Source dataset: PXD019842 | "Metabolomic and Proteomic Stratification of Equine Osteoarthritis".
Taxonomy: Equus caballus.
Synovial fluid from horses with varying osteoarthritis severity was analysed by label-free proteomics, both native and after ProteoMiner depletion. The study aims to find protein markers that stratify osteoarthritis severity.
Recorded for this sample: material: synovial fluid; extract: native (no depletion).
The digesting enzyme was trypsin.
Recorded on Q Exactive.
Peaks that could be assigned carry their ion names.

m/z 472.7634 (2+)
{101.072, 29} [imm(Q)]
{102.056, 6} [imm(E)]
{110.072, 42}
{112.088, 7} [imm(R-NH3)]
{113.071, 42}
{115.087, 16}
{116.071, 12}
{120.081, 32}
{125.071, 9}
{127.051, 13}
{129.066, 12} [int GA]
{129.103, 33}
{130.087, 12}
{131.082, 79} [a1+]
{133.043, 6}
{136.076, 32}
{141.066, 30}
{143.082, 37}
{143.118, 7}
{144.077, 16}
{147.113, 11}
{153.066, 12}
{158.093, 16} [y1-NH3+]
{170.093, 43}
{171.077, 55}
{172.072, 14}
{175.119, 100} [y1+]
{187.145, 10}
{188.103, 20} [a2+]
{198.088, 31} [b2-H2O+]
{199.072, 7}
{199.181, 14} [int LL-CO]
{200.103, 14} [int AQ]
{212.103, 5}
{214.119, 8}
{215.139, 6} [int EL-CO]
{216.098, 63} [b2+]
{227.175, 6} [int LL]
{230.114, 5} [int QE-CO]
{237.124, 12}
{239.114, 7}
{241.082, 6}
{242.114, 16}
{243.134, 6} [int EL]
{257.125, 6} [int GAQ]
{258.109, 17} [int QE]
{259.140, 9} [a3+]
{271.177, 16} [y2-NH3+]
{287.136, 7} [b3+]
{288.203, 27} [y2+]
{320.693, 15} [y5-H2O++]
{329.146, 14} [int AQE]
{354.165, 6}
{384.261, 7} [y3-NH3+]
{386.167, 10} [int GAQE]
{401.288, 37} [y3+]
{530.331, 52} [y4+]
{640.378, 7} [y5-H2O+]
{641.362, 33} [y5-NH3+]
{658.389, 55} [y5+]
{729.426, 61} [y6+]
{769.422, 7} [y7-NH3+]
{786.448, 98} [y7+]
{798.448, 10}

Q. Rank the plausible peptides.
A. [Carbamidomethyl]-TGAQELLR
Confidence: 90%

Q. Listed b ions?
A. b2 and b3.